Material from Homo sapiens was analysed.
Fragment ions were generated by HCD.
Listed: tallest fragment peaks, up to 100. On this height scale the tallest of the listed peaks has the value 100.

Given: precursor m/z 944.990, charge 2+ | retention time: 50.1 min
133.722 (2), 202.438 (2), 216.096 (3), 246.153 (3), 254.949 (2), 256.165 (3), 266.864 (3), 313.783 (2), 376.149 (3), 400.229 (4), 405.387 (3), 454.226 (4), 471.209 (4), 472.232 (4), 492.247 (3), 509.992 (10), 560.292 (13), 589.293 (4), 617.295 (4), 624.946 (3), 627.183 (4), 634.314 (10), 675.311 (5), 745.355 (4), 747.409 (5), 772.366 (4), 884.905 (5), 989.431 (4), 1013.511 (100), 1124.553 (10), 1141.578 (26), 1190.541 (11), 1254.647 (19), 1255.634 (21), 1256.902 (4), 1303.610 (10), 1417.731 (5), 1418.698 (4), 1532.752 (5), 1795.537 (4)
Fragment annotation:
y2 +AR 246.153
y4 +WQ 560.292
y5 +D 675.311
y8 +PQL 1013.511
y9 +Q 1141.578
y10 +L 1254.647
y11 +Y 1417.731
b3 +AAL 256.165
b6 +TNY 634.314
b7 +L 747.409
y9-NH3 1124.553
b5-NH3 454.226
b6-NH3 617.295
internal TN 216.096
Hits:
  AALTNYLQPQLDWQAR as its M+1 isotope (0.90)
Elemental formula: C85H130N24O25
Cleavages seen: 8 of 15
Protein: Transport and Golgi organization protein 2 homolog (TANGO2, Q6ICL3)
Organism: Homo sapiens
Observed mass: 1887.965 Da (M+1 peak)